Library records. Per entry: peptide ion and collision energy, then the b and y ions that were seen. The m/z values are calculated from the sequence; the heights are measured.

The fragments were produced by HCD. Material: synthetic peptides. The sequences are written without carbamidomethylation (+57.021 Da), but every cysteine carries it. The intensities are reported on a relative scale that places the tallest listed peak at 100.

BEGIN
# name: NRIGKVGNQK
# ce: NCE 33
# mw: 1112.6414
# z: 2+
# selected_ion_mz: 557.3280
147.113 (100.0) = y1
271.151 (21.6) = b2
275.171 (20.5) = y2
363.224 (14.8) = b7^2
384.235 (10.2) = b3
389.214 (12.5) = y3
420.246 (13.6) = b8^2
441.257 (19.3) = b4
446.236 (52.3) = y4
484.275 (30.7) = b9^2
545.304 (20.5) = y5
569.352 (56.8) = b5
668.420 (40.9) = b6
725.442 (30.7) = b7
730.421 (12.5) = y7
839.485 (60.2) = b8
843.505 (23.9) = y8
967.543 (36.4) = b9
END

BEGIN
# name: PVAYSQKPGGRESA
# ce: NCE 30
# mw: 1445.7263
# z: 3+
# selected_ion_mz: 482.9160
197.128 (21.0) = b2
268.166 (12.0) = b3
337.167 (26.0) = y7^2
401.214 (5.0) = y8^2
431.229 (5.0) = b4
465.244 (4.0) = y9^2
508.760 (8.0) = y10^2
518.261 (4.0) = b5
519.252 (2.0) = y5
576.274 (8.0) = y6
590.291 (16.0) = y11^2
625.810 (65.0) = y12^2
646.320 (2.0) = b6
673.326 (100.0) = y7
675.344 (33.0) = y13^2
801.421 (7.0) = y8
END

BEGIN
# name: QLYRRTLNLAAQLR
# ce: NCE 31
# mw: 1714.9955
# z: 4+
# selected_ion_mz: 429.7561
175.119 (18.0) = y1
242.150 (1.0) = b2
244.153 (2.0) = y4^2
288.203 (16.0) = y2
349.202 (2.0) = b8^3
409.735 (1.0) = b6^2
416.262 (26.0) = y3
466.277 (4.0) = b7^2
487.299 (75.0) = y4
492.292 (4.0) = y12^3
523.299 (100.0) = b8^2
529.986 (3.0) = y13^3
558.336 (19.0) = y5
579.841 (35.0) = b9^2
615.359 (13.0) = b10^2
650.878 (4.0) = b11^2
END

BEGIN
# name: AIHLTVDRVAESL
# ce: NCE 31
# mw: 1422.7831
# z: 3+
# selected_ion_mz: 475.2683
110.071 (30.0) = H immonium
132.102 (80.0) = y1
185.128 (9.0) = b2
219.134 (46.0) = y2
322.187 (100.0) = b3
375.711 (3.0) = b7^2
435.271 (24.0) = b4
453.761 (19.0) = b8^2
503.296 (29.0) = b9^2
536.319 (12.0) = b5
538.814 (43.0) = b10^2
603.336 (96.0) = b11^2
620.338 (3.0) = y11^2
646.852 (49.0) = b12^2
674.383 (9.0) = y6
750.414 (11.0) = b7
789.410 (4.0) = y7
1205.664 (3.0) = b11
END

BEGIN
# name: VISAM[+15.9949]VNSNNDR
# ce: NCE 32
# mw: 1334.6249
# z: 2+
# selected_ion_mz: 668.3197
175.119 (25.0) = y1
213.160 (39.0) = b2
290.146 (5.0) = y2
300.192 (12.0) = b3
371.229 (6.0) = b4
404.189 (7.0) = y3
483.209 (11.0) = y8^2
518.232 (13.0) = y4
518.727 (3.0) = y9^2
562.243 (2.0) = y10^2
605.264 (35.0) = y5
618.786 (3.0) = y11^2
719.307 (80.0) = y6
818.375 (66.0) = y7
965.411 (28.0) = y8
1036.448 (15.0) = y9
1123.480 (100.0) = y10
1236.564 (2.0) = y11
END

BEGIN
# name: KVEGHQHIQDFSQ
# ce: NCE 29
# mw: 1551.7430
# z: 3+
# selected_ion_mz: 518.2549
147.076 (100.0) = y1
228.171 (2.0) = b2
234.108 (39.0) = y2
340.180 (1.0) = b6^2
357.213 (2.0) = b3
381.177 (1.0) = y3
408.709 (7.0) = b7^2
465.251 (10.0) = b8^2
529.281 (24.0) = b9^2
551.294 (5.0) = b5
586.794 (99.0) = b10^2
660.328 (67.0) = b11^2
679.352 (3.0) = b6
703.844 (75.0) = b12^2
816.411 (5.0) = b7
929.495 (7.0) = b8
END

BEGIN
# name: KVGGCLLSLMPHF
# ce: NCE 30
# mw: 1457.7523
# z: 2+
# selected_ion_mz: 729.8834
166.086 (8.6) = y1
228.171 (6.2) = b2
303.145 (42.0) = y2
400.198 (100.0) = y3
408.226 (2.5) = b8^2
502.244 (2.5) = b5
531.238 (12.3) = y4
578.815 (2.5) = b11^2
615.328 (9.9) = b6
644.323 (3.7) = y5
647.344 (24.7) = b12^2
665.836 (3.7) = y12^2
728.412 (11.1) = b7
731.354 (13.6) = y6
815.444 (7.4) = b8
844.439 (8.6) = y7
928.528 (19.8) = b9
957.523 (3.7) = y8
1059.569 (66.7) = b10
1117.553 (2.5) = y9
1156.622 (4.9) = b11
1174.575 (3.7) = y10
1231.596 (23.5) = y11
1330.665 (7.4) = y12
END

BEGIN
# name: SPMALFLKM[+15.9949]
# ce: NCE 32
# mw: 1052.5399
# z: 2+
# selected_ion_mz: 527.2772
166.053 (66.0) = y1
185.092 (73.0) = b2
294.148 (100.0) = y2
316.133 (31.0) = b3
387.170 (53.0) = b4
407.232 (54.0) = y3
435.235 (8.0) = y7^2
483.761 (63.0) = y8^2
500.254 (25.0) = b5
554.301 (81.0) = y4
647.322 (14.0) = b6
667.385 (74.0) = y5
738.422 (96.0) = y6
760.406 (6.0) = b7
869.462 (69.0) = y7
888.501 (2.0) = b8
966.515 (2.0) = y8
END

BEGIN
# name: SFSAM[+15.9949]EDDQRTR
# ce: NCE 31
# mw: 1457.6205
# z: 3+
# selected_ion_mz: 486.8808
175.119 (3.3) = y1
235.108 (16.4) = b2
276.167 (1.6) = y2
280.667 (32.8) = y4^2
322.140 (1.6) = b3
338.180 (16.4) = y5^2
395.694 (6.6) = y6^2
460.215 (9.8) = y7^2
533.733 (14.8) = y8^2
560.326 (8.2) = y4
569.251 (18.0) = y9^2
612.767 (100.0) = y10^2
686.302 (3.3) = y11^2
END

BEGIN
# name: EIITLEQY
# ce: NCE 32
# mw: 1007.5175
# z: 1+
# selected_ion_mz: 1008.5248
182.081 (17.8) = y1
243.134 (100.0) = b2
310.140 (21.9) = y2
356.218 (35.6) = b3
439.182 (5.5) = y3
457.266 (72.6) = b4
552.266 (2.7) = y4
570.350 (11.0) = b5
653.314 (4.1) = y5
699.392 (9.6) = b6
827.451 (1.4) = b7
END

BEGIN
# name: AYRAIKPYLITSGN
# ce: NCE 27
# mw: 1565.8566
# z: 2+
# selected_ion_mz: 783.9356
133.061 (9.0) = y1
190.082 (17.0) = y2
235.108 (1.0) = b2
277.114 (17.0) = y3
378.162 (43.0) = y4
391.209 (10.0) = b3
462.246 (6.0) = b4
482.274 (4.0) = b8^2
491.246 (21.0) = y5
538.816 (28.0) = b9^2
575.330 (65.0) = b5
595.358 (68.0) = b10^2
604.330 (7.0) = y6
645.882 (45.0) = b11^2
666.885 (4.0) = y12^2
689.398 (36.0) = b12^2
703.425 (100.0) = b6
717.909 (30.0) = b13^2
767.393 (3.0) = y7
800.478 (2.0) = b7
864.446 (39.0) = y8
963.541 (14.0) = b8
992.541 (10.0) = y9
1076.625 (29.0) = b9
1105.625 (1.0) = y10
1176.662 (3.0) = y11
1189.709 (39.0) = b10
1290.757 (4.0) = b11
END